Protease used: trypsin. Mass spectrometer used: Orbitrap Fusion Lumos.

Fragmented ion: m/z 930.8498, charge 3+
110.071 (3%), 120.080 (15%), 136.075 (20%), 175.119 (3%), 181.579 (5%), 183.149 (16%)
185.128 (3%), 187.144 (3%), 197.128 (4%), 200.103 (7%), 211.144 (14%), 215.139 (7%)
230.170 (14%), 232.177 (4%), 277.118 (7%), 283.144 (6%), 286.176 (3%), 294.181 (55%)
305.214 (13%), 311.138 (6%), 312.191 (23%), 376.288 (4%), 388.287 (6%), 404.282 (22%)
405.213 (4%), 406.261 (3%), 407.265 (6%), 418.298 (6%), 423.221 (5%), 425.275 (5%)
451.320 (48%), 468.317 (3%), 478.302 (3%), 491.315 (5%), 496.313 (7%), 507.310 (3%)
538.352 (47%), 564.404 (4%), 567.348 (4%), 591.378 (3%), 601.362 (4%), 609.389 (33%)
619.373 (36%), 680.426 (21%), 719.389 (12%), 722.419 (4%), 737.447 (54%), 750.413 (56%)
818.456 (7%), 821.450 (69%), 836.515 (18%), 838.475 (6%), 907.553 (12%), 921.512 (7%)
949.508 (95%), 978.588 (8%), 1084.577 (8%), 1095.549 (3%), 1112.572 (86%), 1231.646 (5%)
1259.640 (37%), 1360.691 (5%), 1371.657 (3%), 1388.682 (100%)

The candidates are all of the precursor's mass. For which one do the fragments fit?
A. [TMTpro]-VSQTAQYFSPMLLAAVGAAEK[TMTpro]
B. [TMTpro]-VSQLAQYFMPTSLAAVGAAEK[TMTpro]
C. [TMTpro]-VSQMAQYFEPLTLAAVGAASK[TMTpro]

Selected: C, [TMTpro]-VSQMAQYFEPLTLAAVGAASK[TMTpro]. Matched b and y ions per candidate: 5 for A, 5 for B and 18 for C.

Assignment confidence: high
Annotated peaks:
- b9, 1388.682
- b6, 949.508
- b7, 1112.572
- b5, 821.450
- b4, 750.413
- internal PLT-H2O, 294.181
- y5, 737.447
- y1, 451.320
- y2, 538.352
- b8, 1259.640
- b3, 619.373
- y3, 609.389
- internal PLT, 312.191
- b1, 404.282
- y4, 680.426
- Y immonium, 136.075
- y6, 836.515
- internal PL-CO, 183.149
- F immonium, 120.080
- internal PL, 211.144
- tag ion, 305.214
- y7, 907.553
- y8, 978.588
- a7, 1084.577
- internal PLTLA, 496.313
- internal LT, 215.139
- y15^2, 921.512
- internal FE, 277.118
- internal AQ, 200.103
- internal YF, 311.138
- internal YF-CO, 283.144
- b2, 491.315
- a9, 1360.691
- a8, 1231.646
- internal PLTL, 425.275
- internal PLTLAA, 567.348
- internal LT-H2O, 197.128
- b3-H2O, 601.362
- a4, 722.419
- a1, 376.288
- internal LT-CO, 187.144
- internal LA, 185.128
- a3, 591.378
- b7-NH3, 1095.549
- b9-NH3, 1371.657
- internal TLA, 286.176